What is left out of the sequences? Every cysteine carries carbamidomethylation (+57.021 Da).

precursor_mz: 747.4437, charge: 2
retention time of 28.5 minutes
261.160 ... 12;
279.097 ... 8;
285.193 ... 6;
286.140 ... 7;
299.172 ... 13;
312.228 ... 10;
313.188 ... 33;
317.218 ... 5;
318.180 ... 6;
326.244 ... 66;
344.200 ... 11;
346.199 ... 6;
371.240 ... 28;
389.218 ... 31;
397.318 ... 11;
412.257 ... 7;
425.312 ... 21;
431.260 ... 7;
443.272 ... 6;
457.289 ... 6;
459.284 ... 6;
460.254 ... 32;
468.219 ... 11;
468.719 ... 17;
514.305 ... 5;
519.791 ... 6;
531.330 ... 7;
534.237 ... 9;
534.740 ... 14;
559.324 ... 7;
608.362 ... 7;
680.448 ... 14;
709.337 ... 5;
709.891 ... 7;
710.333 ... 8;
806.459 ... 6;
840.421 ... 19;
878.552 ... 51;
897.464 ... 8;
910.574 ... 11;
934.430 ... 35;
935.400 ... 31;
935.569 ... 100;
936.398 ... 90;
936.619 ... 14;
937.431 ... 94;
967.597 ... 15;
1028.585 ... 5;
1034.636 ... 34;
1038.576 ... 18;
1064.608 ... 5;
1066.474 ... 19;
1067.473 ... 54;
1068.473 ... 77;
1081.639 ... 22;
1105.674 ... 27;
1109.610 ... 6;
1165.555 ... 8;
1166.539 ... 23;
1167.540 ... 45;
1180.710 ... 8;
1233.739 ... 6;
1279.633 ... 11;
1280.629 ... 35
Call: FLQAVGPTPLVPVR
Estimated confidence: 0.99
PTMs: none
Elemental formula: C71H116N18O17
Calculated monoisotopic mass: 1492.8766 Da
Precursor error: -2.5 ppm
Intensity explained: 32%
Observed mass: 1492.873 Da
Order not fixed by the main ion series: F1-L2, P7-T8, P9-V11, P12-R14
Explained peaks: 371.240 [y3] | 680.448 [y6] | 878.552 [y8] | 935.569 [y9] | 1034.636 [y10] | 1105.674 [y11] | 1233.739 [y12] | 261.160 [b2] | 389.218 [b3] | 460.254 [b4] | 559.324 [b5] | 431.260 [y8-17(2+)] | 459.284 [y9-18(2+)] | 608.362 [y12-18(2+)] | 531.330 [a5] | 299.172 [int(QAV)] | 313.188 [int(LQA)] | 412.257 [int(LQAV)]

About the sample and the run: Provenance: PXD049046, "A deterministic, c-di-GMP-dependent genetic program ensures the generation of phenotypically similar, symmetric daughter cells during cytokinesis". Derived from Myxococcus xanthus. Digestion of the proteins employed trypsin. Setup: Orbitrap Exploris 480, HCD.